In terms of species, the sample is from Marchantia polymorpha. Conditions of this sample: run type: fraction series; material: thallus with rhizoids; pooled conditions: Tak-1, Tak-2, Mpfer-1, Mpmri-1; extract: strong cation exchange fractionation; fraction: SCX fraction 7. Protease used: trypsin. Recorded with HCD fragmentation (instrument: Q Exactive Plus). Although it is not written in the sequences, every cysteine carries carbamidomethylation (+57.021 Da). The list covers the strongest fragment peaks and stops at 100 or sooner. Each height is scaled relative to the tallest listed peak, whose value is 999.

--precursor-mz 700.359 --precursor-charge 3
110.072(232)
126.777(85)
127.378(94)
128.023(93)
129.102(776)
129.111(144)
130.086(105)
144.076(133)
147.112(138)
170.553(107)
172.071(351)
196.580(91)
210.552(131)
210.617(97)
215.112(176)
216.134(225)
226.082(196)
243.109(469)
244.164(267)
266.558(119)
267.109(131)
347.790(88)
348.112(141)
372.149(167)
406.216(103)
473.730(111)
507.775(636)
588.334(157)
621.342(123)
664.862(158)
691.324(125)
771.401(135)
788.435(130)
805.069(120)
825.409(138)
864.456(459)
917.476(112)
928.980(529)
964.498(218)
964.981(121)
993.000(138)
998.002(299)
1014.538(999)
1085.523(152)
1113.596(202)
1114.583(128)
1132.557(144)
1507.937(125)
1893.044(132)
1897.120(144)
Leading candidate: NGAEGENVSKVPESISEKPK [high, 99%]
PTMs: none | Chemical formula: C88H147N25O34 | Monoisotopic mass: 2098.0542 Da | Backbone bonds with an ion: 12 of 19 | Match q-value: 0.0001 | Residues the ladder does not order: G5-V8, S9-K10, S14-I15, S16-K18
Identified fragments: y1-H2O at 129.102, y1-NH3 at 130.086, a2 at 144.076, y1 at 147.112, b2 at 172.071, a3 at 215.112, int(SK) at 216.134, b3-NH3 at 226.082, b3 at 243.109, y2 at 244.164, b4 at 372.149, y9^2 at 507.775, y5 at 588.334, y12^2 at 664.862, y7 at 788.435, y16^2 at 864.456, y8 at 917.476, y17^2 at 928.980, y18^2 at 964.498, y19^2 at 993.000, y9 at 1014.538, b11 at 1085.523, y10 at 1113.596